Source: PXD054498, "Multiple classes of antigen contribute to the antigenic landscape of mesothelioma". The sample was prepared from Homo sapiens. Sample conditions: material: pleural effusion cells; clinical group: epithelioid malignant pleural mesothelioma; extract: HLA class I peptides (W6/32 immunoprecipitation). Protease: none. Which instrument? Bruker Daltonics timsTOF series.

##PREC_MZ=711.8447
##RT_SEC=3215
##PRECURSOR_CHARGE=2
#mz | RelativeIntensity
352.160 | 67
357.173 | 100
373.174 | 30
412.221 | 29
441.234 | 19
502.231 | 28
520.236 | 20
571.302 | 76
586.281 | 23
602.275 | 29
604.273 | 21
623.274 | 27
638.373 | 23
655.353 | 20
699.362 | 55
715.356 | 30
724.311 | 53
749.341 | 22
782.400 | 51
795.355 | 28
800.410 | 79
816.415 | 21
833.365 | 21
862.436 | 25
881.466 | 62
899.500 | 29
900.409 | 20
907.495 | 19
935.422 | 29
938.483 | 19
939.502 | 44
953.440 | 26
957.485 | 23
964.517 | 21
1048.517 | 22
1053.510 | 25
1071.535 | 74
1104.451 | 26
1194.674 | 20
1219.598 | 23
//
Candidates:
* NEIITGATVGDFW (near certain)
Molecular formula: C65H95N15O21
Protein: Lysine-specific demethylase 3A (KDM3A, Q9Y4C1)
Organism: Homo sapiens
Residues whose order the peaks leave open: N1-I3, G10-D11, F12-W13
Identified fragments:
352.160 y2
623.274 y5
724.311 y6
795.355 y7
953.440 y9
357.173 b3
571.302 b5
699.362 b7
800.410 b8
899.500 b9
1071.535 b11
935.422 y9-H2O
1048.517 y10-H2O
782.400 b8-H2O
881.466 b9-H2O
938.483 b10-H2O
1053.510 b11-H2O
373.174 internal TVGD